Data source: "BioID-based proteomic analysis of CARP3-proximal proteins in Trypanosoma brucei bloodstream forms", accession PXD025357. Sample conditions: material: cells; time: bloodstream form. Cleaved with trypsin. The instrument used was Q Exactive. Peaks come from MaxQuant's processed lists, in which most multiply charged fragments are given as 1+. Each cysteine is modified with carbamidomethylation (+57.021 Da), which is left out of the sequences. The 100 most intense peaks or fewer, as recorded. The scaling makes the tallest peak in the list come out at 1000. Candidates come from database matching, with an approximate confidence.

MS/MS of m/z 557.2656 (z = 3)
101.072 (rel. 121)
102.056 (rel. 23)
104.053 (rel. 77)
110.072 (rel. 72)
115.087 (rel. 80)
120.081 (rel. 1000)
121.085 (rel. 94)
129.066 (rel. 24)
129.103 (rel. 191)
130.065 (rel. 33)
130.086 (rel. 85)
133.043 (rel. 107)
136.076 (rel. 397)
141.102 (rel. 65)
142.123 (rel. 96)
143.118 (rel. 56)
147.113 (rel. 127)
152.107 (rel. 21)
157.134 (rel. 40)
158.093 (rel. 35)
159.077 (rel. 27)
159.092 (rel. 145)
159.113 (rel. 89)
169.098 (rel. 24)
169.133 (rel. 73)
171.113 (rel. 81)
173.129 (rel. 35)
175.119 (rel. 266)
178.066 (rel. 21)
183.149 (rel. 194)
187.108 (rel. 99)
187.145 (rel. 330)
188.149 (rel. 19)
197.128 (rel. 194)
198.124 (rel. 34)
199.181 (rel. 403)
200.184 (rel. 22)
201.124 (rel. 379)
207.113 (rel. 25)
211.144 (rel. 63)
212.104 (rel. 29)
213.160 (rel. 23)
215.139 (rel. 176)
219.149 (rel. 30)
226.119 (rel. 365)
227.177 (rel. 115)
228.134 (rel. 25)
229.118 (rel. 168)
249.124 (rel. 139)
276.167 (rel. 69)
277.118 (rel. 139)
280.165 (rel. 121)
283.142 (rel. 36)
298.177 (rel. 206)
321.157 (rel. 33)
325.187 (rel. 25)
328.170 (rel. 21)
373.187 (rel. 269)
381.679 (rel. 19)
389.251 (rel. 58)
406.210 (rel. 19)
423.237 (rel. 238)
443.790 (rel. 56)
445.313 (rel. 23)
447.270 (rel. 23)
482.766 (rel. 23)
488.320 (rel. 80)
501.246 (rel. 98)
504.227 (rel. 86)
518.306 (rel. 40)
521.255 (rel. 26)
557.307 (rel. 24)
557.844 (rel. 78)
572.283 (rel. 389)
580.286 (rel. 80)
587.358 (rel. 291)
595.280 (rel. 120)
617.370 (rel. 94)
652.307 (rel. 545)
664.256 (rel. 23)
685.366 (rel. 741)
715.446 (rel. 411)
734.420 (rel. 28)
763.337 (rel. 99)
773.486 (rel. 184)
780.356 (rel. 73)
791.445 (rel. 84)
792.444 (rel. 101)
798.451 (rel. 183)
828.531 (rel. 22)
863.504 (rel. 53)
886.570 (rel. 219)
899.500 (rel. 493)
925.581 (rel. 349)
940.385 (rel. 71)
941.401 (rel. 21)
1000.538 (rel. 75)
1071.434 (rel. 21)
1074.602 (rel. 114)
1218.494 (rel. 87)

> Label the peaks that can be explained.
175.119 [y1]; 276.167 [y2]; 423.237 [y3]; 595.280 [y5]; 652.307 [y6]; 780.356 [y7]; 940.385 [y8]; 1071.434 [y9]; 1218.494 [y10]; 227.177 [b2]; 158.093 [y1-NH3]; 406.210 [y3-NH3]; 763.337 [y7-NH3]; 381.679 [y7-H2O^2]; 199.181 [a2]; 373.187 [internal PQF]; 504.227 [internal PQFM]; 664.256 [internal PQFMC]; 101.072 [Q immonium]; 104.053 [M immonium]; 120.081 [F immonium]; 133.043 [C(cam) immonium]; 121.085 [F immonium iso1]; 200.184 [a2 iso1]

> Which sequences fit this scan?
IIPQFMCQGGDFTR
Probability: 99%